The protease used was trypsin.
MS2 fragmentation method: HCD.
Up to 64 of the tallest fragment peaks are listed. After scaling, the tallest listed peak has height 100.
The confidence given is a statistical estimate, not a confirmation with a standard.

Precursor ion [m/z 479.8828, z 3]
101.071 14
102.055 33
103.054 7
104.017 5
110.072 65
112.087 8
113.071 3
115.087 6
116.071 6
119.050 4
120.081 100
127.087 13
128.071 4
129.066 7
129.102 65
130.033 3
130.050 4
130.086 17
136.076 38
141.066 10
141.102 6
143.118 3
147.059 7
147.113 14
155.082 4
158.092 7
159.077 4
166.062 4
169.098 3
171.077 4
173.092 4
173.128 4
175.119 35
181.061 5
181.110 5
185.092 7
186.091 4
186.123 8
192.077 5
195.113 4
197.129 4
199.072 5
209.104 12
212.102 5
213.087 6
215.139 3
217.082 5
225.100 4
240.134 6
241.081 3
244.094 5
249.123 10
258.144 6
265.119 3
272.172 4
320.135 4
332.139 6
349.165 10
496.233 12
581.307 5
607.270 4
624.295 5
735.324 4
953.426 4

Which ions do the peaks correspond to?
175.119 [y1]; 349.165 [y2]; 496.233 [y3]; 624.295 [y4]; 953.426 [y7]; 158.092 [y1-NH3]; 332.139 [y2-NH3]; 607.270 [y4-NH3]; 735.324 [y5-NH3]; 249.123 [a2]; 101.071 [imm(Q)]; 102.055 [imm(E)]; 110.072 [imm(H)]; 112.087 [imm(R-NH3)]; 120.081 [imm(F)]

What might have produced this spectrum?
FEAHSNQQFC(+71.04)R (90%)